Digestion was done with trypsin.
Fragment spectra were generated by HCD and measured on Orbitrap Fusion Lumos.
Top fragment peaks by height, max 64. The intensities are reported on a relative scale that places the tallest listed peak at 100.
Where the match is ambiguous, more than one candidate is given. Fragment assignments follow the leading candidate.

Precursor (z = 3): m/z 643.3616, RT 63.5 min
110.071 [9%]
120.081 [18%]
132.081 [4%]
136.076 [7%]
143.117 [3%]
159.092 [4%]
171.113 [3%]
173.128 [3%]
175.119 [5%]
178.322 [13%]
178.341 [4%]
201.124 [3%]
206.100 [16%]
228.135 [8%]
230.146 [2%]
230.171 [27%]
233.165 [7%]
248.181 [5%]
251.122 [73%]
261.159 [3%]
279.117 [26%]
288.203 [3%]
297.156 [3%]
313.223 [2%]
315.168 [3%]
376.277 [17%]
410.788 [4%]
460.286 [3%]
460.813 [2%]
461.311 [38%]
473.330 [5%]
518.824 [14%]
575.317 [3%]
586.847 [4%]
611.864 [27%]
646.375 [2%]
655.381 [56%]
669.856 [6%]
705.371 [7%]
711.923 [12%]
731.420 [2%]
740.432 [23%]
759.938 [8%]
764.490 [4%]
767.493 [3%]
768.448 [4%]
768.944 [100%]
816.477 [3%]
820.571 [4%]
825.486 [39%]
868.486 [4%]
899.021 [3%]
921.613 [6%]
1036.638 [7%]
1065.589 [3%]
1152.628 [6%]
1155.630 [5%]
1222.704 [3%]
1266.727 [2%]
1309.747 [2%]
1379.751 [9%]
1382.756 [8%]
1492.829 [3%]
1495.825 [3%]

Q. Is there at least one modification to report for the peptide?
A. Yes, the peptide is modified: a TMT 6/10/11-plex tag on K12 and a TMT 6/10/11-plex tag on K13.

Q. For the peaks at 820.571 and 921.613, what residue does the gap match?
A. They sit 101.042 apart, and that matches threonine (T) (residue mass 101.048).

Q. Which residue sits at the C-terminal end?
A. Lysine, written K.

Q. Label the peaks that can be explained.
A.
376.277,y1
820.571,y3
410.788,y3^2
921.613,y4
461.311,y4^2
1036.638,y5
518.824,y5^2
611.864,y6^2
1309.747,y7
655.381,y7^2
711.923,y8^2
740.432,y9^2
768.944,y10^2
825.486,y11^2
899.021,y12^2
279.117,b2
646.375,y7-H2O^2
759.938,y10-H2O^2
816.477,y11-H2O^2
251.122,a2
143.117,int IG-CO
171.113,int IG
173.128,int LS-CO
201.124,int LS
228.135,int IGG
233.165,int FI-CO
261.159,int FI
315.168,int GGLS
120.081,imm(F)
159.092,imm(W)
230.171,cleaved tag

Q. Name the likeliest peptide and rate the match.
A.
#1 MFIGGLSWDTSK[+229.1629]K[+229.1629], probability 99%

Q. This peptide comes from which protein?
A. Heterogeneous nuclear ribonucleoprotein D-like (HNRNPDL, O14979), residues 150 to 162.

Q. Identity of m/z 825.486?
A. The peak at m/z 825.486 comes from y11^2, that is, the last 11 residues (IGGLSWDTSKK), charge 2+.

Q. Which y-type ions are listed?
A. y1, y3, y4, y5, y6, y7, y8, y9, y10, y11 and y12.